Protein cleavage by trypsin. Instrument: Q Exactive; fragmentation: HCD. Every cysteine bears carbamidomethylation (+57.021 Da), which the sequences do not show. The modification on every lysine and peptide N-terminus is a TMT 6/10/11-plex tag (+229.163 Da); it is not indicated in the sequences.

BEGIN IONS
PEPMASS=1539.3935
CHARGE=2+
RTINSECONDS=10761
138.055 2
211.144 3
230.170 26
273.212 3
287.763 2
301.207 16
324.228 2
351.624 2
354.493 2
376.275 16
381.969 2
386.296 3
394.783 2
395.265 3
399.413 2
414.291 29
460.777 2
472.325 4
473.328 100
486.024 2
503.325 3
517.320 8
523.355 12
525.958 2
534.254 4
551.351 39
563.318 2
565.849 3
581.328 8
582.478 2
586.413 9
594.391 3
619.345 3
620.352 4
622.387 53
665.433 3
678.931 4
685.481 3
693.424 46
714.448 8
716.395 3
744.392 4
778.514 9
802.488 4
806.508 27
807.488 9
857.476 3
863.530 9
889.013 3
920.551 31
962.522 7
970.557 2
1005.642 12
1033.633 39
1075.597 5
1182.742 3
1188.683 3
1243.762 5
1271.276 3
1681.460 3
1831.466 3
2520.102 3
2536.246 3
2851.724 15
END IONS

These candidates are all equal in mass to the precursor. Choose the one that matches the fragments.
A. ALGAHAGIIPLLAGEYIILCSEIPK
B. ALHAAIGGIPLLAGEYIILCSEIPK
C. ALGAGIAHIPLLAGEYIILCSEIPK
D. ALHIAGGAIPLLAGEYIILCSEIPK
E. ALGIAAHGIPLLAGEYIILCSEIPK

B (ALHAAIGGIPLLAGEYIILCSEIPK). Count of matched b and y ions: 16 for A, 21 for B, 16 for C, 17 for D and 17 for E.

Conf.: 0.99
Peak annotations: 211.144 [int IP]; 230.170 [tag ion]; 273.212 [a1]; 301.207 [b1]; 324.228 [int IPL]; 376.275 [y1]; 386.296 [a2]; 395.265 [int PLLA]; 414.291 [b2]; 473.328 [y2]; 503.325 [int YIIL]; 523.355 [a3]; 551.351 [b3]; 581.328 [int PLLAGE]; 586.413 [y3]; 594.391 [a4]; 622.387 [b4]; 665.433 [a5]; 678.931 [b12^2]; 693.424 [b5]; 714.448 [b13^2]; 778.514 [a6]; 802.488 [y5]; 806.508 [b6]; 807.488 [b15^2]; 863.530 [b7]; 889.013 [b16^2]; 920.551 [b8]; 962.522 [y6]; 1005.642 [a9]; 1033.633 [b9]; 1075.597 [y7]; 1188.683 [y8]; 1243.762 [b11]